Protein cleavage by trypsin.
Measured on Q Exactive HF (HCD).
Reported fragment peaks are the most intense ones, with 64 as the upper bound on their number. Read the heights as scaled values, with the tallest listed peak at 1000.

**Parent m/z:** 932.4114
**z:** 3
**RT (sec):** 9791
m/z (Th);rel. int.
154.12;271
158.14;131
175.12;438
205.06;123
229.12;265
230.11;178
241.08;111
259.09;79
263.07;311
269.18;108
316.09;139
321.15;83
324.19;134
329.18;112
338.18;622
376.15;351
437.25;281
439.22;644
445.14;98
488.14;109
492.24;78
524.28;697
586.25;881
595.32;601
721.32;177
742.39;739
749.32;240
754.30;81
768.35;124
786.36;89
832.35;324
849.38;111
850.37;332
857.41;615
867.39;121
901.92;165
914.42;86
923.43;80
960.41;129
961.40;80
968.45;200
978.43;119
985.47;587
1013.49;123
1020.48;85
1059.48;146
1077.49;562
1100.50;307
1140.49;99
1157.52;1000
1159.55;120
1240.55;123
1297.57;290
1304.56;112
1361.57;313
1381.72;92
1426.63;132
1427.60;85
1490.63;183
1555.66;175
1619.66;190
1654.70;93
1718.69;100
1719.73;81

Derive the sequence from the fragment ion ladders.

The precursor ion (m/z 932.4114, charge 3+) has a neutral mass of 2794.212 Da.

y ladder as read from the C-terminus, with water plus a proton (19.018) as the base:
y1 175.12: +156.10 = R
y2 338.18: +163.06 = Y
y3 437.25: +99.07 = V
y4 524.28: +87.03 = S
y5 595.32: +71.04 = A
y6 742.39: +147.07 = F
y7 857.41: +115.02 = D
y8 985.47: +128.06 = Q
y9 1100.50: +115.03 = D
y10 1157.52: +57.02 = G
y11 1304.56: +147.04 = M(+15.99)
y12 1361.57: +57.01 = G
y13 1490.63: +129.06 = E
y14 1619.66: +129.03 = E
Step from the last y ion to MH+: 1175.56 = a gap (residues unknown)

Beginning at a proton (1.007), read the b ions from the N-terminus:
b? 324.19: +323.18 = a gap (residues unknown)
b? 439.22: +115.03 = D
b? 586.25: +147.03 = M(+15.99)
b? 749.32: +163.07 = Y
b? 850.37: +101.05 = T
b? 978.43: +128.06 = Q
b? 1077.49: +99.06 = V

From b 1077.49, y 1619.66 and the neutral mass: 99.08 = V

Sequence with mass gaps: (323.18 Da)DM[+15.9949]YTQVVEEGM[+15.9949]GDQDFASVYR.

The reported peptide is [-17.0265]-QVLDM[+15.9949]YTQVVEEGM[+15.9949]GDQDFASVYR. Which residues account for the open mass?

323.18 = [-17.0265]-QVL (calculated 323.185)
Calculated mass 2794.210 Da; observed 2794.212 Da.

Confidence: high
What each peak is: {"y(1)": 175.12, "internal GM[+15.9949]": 205.06, "internal LD": 229.12, "internal TQ": 230.11, "internal EE-H2O": 241.08, "internal EE": 259.09, "internal DM[+15.9949]": 263.07, "y(2)-NH3": 321.15, "b(3)": 324.19, "internal TQV": 329.18, "y(2)": 338.18, "internal LDM[+15.9949]": 376.15, "y(3)": 437.25, "b(4)": 439.22, "internal YTQV": 492.24, "y(4)": 524.28, "b(5)": 586.25, "y(5)": 595.32, "a(6)": 721.32, "y(6)": 742.39, "b(6)": 749.32, "b(7)-H2O": 832.35, "b(7)": 850.37, "y(7)": 857.41, "b(8)-CH4SO": 914.42, "b(8)-H2O": 960.41, "b(8)-NH3": 961.40, "y(8)-NH3": 968.45, "b(8)": 978.43, "y(8)": 985.47, "b(9)-CH4SO": 1013.49, "b(9)-H2O": 1059.48, "b(9)": 1077.49, "y(9)": 1100.50, "y(10)-NH3": 1140.49, "y(10)": 1157.52, "y(11)-CH4SO": 1240.55, "y(12)-CH4SO": 1297.57, "y(11)": 1304.56, "y(12)": 1361.57, "y(13)-CH4SO": 1426.63, "y(13)": 1490.63, "y(14)-CH4SO": 1555.66, "y(14)": 1619.66}